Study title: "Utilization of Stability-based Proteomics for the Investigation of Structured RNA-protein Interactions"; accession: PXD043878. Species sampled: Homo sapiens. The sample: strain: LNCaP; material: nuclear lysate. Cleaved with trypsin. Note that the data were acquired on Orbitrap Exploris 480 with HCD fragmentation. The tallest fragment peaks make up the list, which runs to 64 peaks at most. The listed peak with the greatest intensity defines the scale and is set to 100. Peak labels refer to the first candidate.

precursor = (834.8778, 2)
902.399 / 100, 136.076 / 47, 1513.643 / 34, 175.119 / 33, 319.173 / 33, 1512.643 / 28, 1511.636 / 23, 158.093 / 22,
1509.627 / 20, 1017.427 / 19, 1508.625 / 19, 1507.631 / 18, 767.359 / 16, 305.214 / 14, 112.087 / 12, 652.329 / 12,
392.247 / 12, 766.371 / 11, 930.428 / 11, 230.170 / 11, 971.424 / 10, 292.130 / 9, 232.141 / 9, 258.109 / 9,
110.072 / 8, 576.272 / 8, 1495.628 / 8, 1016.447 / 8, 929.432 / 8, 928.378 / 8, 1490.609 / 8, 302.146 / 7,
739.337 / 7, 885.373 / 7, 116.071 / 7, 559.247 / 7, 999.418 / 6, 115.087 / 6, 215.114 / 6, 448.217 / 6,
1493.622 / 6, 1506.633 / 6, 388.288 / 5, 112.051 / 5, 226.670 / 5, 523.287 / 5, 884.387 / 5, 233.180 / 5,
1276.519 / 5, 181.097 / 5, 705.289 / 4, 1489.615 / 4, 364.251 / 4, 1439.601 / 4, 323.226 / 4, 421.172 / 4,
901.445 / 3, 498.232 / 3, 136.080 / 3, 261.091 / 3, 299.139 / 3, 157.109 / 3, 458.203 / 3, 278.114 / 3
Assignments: y1 +R (175.12) | y2 +G (232.14) | y3 +S (319.17) | y4 +E (448.22) | y5 +Q (576.27) | y6 +Y (739.34) | y7 +Y (902.40) | y8 +N(+0.98) (1017.43) | b1 +(+304.21)-S (392.25) | b2 +M (523.29) | b3 +E (652.33) | b4 +N(+0.98) (767.36) | b5 +Y (930.43) | y1-H2O (157.11) | y1-NH3 (158.09) | y2-NH3 (215.11) | y3-NH3 (302.15) | y5-NH3 (559.25) | y7-H2O (884.39) | y7-NH3 (885.37) | y8-H2O (999.42) | a1 (364.25) | int. QE (258.11) | int. ME (261.09) | int. YQ (292.13) | int. YQE (421.17) | imm R-NH3 (112.09) | imm Y (136.08) | intact tag (305.21)
ID: (+304.21)-SMEN(+0.98)YYQESGR [0.80] / (+304.21)-SMENYYQESGR as its M+1 isotope [0.15]
Either deamidation, or the instrument picked a heavier isotope.
Protein match: ATP-dependent DNA helicase Q1 (RECQL, P46063) | Protein positions: 394-404 | Neutral mass: 1667.741 Da